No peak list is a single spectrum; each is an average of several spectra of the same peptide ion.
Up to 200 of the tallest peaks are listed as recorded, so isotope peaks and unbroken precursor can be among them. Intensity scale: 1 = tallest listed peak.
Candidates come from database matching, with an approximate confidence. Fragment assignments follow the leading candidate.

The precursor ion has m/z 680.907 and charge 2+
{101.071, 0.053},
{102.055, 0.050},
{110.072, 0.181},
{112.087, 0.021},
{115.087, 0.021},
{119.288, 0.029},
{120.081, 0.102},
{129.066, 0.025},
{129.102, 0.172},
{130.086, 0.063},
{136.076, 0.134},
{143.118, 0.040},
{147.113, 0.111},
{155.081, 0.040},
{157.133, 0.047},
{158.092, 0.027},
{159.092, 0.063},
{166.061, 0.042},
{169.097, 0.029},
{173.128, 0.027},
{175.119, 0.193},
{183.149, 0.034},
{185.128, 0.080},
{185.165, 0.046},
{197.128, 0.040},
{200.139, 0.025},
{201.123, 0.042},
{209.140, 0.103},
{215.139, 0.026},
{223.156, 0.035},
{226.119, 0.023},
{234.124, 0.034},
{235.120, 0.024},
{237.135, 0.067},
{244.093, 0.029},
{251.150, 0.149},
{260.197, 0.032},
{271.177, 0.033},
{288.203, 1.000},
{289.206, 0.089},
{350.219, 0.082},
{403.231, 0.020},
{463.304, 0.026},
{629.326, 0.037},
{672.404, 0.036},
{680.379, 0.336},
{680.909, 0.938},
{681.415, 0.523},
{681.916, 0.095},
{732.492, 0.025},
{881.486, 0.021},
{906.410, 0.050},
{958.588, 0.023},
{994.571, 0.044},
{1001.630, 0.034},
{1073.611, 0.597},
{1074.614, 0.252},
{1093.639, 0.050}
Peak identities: 102.06: immonium E; 110.07: immonium H; 112.09: immonium R-17; 158.09: y1-17; 175.12: y1; 209.14: internal HV-28; 223.16: a2; 237.14: internal HV; 251.15: b2; 271.18: y2-17; 288.20: y2; 289.21: y2 M+1; 350.22: b3; 403.23: y3; 463.30: b4; 629.33: y5; 680.91: parent(2+); 681.42: parent(2+) M+1; 681.92: parent(2+) M+2; 732.49: b6; 881.49: y7-17; 958.59: b8; 994.57: y8-17; 1073.61: b9; 1074.61: b9 M+1; 1093.64: y9-17
Leading candidate: LHVLLRPEDLR (firm)
Mods: none | Theoretical neutral mass: 1359.7987 Da | Matched intensity: 71% | From protein: Spermidine/putrescine import ATP-binding protein PotA (potA, P69874) | Organism: Escherichia coli

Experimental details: Sample from Escherichia coli. The fragmentation method was HCD.